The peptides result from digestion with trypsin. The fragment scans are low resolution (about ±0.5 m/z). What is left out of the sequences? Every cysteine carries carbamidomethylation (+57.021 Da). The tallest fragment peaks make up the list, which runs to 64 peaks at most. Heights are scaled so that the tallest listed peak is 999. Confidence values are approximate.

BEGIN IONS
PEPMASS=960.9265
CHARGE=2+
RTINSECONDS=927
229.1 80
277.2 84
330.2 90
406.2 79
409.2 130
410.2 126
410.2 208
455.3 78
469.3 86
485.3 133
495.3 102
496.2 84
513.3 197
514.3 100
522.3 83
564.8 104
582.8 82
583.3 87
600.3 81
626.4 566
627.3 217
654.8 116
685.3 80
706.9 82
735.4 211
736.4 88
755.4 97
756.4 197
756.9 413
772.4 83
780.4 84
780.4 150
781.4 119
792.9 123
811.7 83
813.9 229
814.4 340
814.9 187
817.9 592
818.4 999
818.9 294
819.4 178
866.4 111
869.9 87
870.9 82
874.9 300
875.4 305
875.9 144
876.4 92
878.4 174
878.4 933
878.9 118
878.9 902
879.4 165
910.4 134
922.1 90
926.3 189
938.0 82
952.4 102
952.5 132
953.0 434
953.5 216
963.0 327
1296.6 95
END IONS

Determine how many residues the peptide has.
It has 16 residues.

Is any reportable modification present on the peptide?
Modifications to report: none.

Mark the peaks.
410.2 y3 +DEF, 780.4 y6 +RDV, 817.9 y13(2+), 874.9 y14(2+) +N, 513.3 b5, 626.4 b6 +I, 755.4 b7 +E, 878.4 b15(2+), 277.2 y2-H2O, 495.3 b5-H2O, 866.4 b8-NH3, 485.3 a5, 627.3 b6 13C

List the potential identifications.
ATNPEIEQEERDVDEF
Estimated probability: 99%

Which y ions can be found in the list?
y3, y6, y13 and y14.

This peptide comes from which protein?
V-type proton ATPase subunit a, Golgi isoform (STV1, P37296), residues 171 to 186.

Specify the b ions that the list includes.
b5, b6, b7 and b15.

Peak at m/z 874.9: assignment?
At m/z 874.9: y14(2+), corresponding to the last 14 residues (NPEIEQEERDVDEF), charge 2+.